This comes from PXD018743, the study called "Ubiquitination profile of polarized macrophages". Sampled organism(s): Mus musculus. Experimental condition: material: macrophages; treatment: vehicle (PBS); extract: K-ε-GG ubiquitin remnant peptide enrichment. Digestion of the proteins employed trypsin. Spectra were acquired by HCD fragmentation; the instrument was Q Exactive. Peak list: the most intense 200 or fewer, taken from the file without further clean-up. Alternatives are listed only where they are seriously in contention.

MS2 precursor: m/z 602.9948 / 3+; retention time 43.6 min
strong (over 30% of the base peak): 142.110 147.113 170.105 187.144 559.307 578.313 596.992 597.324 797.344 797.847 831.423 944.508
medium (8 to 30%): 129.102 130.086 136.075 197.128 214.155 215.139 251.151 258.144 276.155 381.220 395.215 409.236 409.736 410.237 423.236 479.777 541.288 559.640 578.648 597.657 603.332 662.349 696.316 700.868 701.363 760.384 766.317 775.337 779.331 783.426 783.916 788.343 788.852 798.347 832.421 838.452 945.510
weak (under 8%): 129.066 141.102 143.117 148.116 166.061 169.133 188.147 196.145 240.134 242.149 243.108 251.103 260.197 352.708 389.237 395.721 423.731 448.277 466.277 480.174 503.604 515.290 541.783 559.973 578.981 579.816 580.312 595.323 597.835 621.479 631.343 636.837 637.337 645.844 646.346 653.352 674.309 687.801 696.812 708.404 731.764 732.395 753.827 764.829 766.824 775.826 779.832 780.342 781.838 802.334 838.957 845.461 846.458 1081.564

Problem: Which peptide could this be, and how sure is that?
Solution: QLK[+114.0429]ELHLAENQIEK, confident

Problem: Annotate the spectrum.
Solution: y1-H2O at 129.102; y1-NH3 at 130.086; y1 at 147.113; y1 isotope at 148.116; a2 at 214.155; b2 at 242.149; y2-H2O at 258.144; y2 at 276.155; y3 at 389.237; b6-H2O²⁺ at 423.236; b6-NH3²⁺ at 423.731; b3-H2O at 466.277; b7-H2O²⁺ at 479.777; b8-H2O²⁺ at 515.290; y9²⁺ at 541.288; b9-H2O²⁺ at 579.816; b9-H2O²⁺ isotope at 580.312; b4-H2O at 595.323; p-H2O³⁺ at 596.992; p-H2O³⁺ isotope at 597.324; p-H2O³⁺ 2nd isotope at 597.657; y10²⁺ at 597.835; y5 at 631.343; b10-H2O²⁺ at 636.837; b10-H2O²⁺ isotope at 637.337; b10²⁺ at 645.844; b10²⁺ isotope at 646.346; y11-H2O²⁺ at 653.352; y11²⁺ at 662.349; b11-H2O²⁺ at 700.868; b11-H2O²⁺ isotope at 701.363; b5-H2O at 708.404; y6 at 760.384; y12²⁺ at 783.426; y7 at 831.423; y7 isotope at 832.421; b6-H2O at 845.461; b6-H2O isotope at 846.458; y8 at 944.508; y8 isotope at 945.510; y9 at 1081.564

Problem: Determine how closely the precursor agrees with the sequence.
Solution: The calculated m/z is 602.9951, so the error is -0.5 ppm.

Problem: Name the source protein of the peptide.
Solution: Leucine-rich repeat-containing protein 40 (Lrrc40, Q9CRC8), residues 266 to 279.

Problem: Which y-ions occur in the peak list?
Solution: y1, y2, y3, y5, y6, y7, y8, y9, y10, y11 and y12.

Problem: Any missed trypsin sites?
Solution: Missed sites: 0.